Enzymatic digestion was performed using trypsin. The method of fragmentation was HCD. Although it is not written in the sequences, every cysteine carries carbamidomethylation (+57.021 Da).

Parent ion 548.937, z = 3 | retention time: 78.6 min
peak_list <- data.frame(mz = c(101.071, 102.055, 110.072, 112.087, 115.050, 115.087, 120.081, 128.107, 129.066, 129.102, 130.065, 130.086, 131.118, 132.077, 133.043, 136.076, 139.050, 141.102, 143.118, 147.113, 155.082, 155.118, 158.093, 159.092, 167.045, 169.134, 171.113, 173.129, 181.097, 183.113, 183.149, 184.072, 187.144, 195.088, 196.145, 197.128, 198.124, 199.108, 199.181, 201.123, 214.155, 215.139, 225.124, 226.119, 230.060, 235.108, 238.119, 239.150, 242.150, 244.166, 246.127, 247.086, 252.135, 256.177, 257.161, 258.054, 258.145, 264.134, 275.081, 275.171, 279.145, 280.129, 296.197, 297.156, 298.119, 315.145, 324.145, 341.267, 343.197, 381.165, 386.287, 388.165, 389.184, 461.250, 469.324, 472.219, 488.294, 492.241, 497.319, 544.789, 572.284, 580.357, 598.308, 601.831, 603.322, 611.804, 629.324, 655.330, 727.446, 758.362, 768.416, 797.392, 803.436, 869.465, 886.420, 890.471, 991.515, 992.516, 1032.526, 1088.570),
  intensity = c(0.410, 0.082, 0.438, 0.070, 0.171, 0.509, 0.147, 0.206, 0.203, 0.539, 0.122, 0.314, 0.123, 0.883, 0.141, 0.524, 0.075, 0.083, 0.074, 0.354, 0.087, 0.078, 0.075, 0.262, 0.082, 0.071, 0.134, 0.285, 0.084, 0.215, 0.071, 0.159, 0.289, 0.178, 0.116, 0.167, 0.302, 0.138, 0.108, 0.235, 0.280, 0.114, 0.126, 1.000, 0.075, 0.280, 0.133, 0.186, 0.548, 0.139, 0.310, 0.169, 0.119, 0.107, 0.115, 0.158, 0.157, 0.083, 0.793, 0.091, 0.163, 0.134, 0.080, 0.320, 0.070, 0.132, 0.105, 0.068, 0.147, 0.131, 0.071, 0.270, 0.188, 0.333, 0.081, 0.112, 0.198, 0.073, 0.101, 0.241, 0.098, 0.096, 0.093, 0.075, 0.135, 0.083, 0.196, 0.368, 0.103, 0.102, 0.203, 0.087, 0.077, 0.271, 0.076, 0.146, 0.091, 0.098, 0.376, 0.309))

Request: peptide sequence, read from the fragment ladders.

The precursor sits at m/z 548.937 with charge 3+, so the neutral mass is 1643.789 Da.

y ladder from the C-terminus, baseline water + proton = 19.018:
y1 147.113: +128.095 = K
y2 275.171: +128.058 = Q
y3 461.250: +186.079 = W
y4 598.308: +137.058 = H
y5 655.330: +57.022 = G
y6 768.416: +113.086 = L/I
y7 869.465: +101.049 = T
y8 1032.526: +163.061 = Y
Step from the last y ion to MH+: 612.27 = a gap of unknown composition

Beginning at a proton (1.007), read the b ions from the N-terminus:
b2 275.081: +274.074 = possibly C(+57.02) + N
b3 388.165: +113.084 = L/I

From b 388.165, y 1032.526 and the neutral mass: 225.11 = possibly P + Q

Putting the steps together: <274.074>L<225.11>YTLGHWQK. This is not a full sequence. Mass does not tell L from I, so L stands for either.

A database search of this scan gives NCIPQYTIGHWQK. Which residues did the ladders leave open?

NC(cam) accounts for the 274.074 gap (calc. 274.074).
PQ accounts for the 225.11 gap (calc. 225.111).
Whole peptide: calculated 1643.788 Da, measured 1643.789.

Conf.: very strong, 99%
Marked peaks: 275.081 [b2], 129.102 [y1-H2O], 136.076 [immonium Y], 110.072 [immonium H], 101.071 [immonium Q], 1032.526 [y8], 655.330 [y5], 147.113 [y1], 461.250 [y3], 130.086 [y1-NH3], 869.465 [y7], 388.165 [b3], 159.092 [immonium W], 768.416 [y6], 629.324 [y10^2], 389.184 [internal PQY], 247.086 [a2], 258.054 [b2-NH3], 258.145 [y2-NH3], 133.043 [immonium C(cam)], 381.165 [internal GHW], 257.161 [y2-H2O], 572.284 [y9-NH3^2], 598.308 [y4], 275.171 [y2]
Likely co-fragmented peptide: VTLQIPTSSLDANRK (3+), giving 201.123 [b2], 488.294 [y4], 603.322 [y5], 803.436 [y7], 890.471 [y8], 991.515 [y9], 1088.570 [y10]